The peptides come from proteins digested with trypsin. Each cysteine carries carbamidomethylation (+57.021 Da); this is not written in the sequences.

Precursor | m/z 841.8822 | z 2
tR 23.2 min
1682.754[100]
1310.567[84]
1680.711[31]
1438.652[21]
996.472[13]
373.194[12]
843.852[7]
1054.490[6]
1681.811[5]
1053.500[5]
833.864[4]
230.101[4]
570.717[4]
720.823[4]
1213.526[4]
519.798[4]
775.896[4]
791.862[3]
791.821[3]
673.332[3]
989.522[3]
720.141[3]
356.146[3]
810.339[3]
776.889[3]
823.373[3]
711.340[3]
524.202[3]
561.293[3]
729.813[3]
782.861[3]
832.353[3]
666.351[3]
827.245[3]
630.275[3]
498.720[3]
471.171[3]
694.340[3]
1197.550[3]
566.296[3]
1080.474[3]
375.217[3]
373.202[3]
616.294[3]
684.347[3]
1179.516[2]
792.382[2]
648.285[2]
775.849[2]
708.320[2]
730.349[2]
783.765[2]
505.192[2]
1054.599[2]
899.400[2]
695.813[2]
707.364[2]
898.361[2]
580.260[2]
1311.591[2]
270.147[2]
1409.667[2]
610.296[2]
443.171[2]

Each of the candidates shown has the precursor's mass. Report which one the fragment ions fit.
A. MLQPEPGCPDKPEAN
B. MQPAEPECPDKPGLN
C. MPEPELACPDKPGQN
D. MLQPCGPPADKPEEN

D

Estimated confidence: 99%
Fragment annotation:
616.294  y5
899.400  y8
996.472  y9
1053.500  y10
1213.526  y11
1310.567  y12
1438.652  y13
373.194  b3
630.275  b5
711.340  b13++
775.849  b14++
471.171  y4-NH3
356.146  int. PEE
443.171  int. QPCG
580.260  int. PCGPPA